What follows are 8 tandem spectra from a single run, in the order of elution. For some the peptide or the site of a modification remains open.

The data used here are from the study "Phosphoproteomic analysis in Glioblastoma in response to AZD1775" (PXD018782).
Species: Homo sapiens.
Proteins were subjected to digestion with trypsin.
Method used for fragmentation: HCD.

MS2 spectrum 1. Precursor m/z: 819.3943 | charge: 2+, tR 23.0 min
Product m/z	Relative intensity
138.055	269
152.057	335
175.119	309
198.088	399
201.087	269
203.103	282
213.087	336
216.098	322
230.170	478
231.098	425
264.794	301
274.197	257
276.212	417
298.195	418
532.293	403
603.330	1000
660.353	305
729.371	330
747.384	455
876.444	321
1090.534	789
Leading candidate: [TMT6plex]-SNTAGSQSQVETEA (85%); alternatively anything else (15%)
Modified residues: a TMT 6/10/11-plex tag on the N-terminus; Calculated monoisotopic mass: 1636.7743 Da; Explained intensity: 69%; Bonds covered: 5 of 13; Protein match: Peptidyl-prolyl cis-trans isomerase FKBP4 (FKBP4, Q02790)
Assigned peaks:
603.330: b(4)
1090.534: b(9)
230.170: intact tag
747.384: b(6)
231.098: int(ET)
532.293: b(3)
198.088: int(NT-H2O)
213.087: int(ET-H2O)
729.371: b(6)-H2O
216.098: int(NT)
660.353: b(5)
203.103: int(ET-CO)
201.087: y(2)-H2O

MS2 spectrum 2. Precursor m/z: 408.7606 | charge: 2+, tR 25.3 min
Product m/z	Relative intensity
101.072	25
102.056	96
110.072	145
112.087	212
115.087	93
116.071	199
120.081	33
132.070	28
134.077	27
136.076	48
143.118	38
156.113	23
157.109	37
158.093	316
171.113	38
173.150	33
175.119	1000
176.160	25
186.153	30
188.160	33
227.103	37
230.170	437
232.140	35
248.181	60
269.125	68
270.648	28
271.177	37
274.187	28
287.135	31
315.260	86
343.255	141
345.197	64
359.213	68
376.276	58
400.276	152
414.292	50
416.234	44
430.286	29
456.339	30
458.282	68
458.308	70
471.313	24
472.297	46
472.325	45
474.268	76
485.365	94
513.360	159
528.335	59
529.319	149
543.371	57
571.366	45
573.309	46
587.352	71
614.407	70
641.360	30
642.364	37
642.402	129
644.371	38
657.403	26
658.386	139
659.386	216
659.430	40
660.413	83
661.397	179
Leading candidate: none found

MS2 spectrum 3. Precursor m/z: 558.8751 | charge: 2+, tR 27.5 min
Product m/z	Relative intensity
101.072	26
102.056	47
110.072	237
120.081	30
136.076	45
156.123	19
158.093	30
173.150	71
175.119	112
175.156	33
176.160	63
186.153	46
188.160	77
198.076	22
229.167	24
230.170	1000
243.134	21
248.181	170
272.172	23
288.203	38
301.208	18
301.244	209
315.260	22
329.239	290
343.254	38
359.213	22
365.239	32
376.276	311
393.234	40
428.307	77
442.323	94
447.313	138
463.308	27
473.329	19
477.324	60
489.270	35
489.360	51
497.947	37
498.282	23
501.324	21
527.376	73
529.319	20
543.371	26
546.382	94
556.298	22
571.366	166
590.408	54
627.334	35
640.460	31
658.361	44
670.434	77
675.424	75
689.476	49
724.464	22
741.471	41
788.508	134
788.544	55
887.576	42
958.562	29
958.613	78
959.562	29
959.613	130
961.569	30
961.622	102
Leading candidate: unidentified

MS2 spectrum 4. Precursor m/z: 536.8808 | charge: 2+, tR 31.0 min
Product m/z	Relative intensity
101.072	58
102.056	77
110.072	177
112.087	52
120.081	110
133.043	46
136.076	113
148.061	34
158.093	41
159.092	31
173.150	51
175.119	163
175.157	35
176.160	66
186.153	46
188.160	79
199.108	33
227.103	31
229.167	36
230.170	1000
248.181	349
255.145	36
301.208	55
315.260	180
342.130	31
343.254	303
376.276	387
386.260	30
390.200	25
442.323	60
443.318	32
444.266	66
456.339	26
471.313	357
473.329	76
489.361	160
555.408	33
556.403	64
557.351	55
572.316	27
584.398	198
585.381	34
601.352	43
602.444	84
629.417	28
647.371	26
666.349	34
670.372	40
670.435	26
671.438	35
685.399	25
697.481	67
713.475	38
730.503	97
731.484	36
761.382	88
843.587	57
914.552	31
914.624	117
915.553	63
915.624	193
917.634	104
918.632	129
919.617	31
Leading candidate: none found

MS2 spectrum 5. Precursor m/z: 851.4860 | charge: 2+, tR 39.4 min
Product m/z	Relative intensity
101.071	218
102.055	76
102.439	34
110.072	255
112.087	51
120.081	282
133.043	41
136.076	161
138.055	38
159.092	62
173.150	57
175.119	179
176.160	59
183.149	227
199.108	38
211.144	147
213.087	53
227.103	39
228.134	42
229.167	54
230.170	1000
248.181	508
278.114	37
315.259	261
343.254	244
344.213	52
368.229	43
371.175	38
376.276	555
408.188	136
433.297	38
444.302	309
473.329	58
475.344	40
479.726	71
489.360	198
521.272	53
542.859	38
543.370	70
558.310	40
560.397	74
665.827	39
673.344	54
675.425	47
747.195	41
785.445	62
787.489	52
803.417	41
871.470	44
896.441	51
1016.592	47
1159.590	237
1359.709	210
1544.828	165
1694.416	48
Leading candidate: [TMT6plex]-ITVPFLEQC[Carbamidomethyl]PIR (75%); alternatively anything else (25%)
Assigned peaks:
230.170: intact tag
444.302: b(2)
120.081: imm(F)
315.259: a(1)
343.254: b(1)
1159.590: y(9)
101.071: imm(Q)
1359.709: y(11)
175.119: y(1)
102.055: imm(E)
543.370: b(3)
673.344: y(5)
787.489: b(5)
112.087: imm(R-NH3)
368.229: y(3)-NH3
133.043: imm(C(cam))
371.175: int(C[Carbamidomethyl]PI)

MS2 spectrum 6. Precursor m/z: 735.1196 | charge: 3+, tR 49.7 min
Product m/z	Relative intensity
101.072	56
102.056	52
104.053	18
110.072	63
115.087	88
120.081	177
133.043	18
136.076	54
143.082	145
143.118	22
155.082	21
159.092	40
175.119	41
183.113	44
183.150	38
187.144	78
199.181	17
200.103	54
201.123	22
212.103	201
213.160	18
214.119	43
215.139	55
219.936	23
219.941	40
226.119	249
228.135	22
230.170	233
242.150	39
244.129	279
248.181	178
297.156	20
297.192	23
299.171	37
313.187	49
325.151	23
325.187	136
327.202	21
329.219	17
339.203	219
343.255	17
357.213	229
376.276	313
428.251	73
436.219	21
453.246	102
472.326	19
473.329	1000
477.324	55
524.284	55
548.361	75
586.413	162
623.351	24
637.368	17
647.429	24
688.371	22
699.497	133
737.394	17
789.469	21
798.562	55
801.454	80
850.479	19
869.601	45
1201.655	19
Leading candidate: no peptide assigned
Seems to contain ions of: [TMT6plex]-TVEELLETGLIQVATK[TMT6plex] [z=3] - y(1) 376.276, y(2) 477.324, y(3) 548.361, y(4) 647.429, b(4) 688.371, b(5) 801.454, b(9) 1201.655

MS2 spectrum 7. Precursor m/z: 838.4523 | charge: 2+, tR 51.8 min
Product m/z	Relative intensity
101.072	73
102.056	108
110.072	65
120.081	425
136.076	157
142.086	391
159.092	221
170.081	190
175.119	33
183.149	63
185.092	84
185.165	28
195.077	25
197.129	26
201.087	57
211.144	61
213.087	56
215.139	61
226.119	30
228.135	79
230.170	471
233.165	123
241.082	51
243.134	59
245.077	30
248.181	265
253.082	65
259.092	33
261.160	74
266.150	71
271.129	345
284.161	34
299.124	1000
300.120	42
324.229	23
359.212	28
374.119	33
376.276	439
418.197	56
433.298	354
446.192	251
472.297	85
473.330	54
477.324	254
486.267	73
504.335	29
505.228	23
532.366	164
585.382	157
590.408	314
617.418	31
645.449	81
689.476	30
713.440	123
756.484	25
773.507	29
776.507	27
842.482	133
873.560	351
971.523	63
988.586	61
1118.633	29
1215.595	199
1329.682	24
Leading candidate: no reliable match

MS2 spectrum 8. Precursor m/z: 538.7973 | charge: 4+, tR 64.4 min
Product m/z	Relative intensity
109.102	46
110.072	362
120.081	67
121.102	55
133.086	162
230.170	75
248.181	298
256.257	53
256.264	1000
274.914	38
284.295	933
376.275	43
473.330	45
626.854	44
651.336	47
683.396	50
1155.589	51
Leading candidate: not identified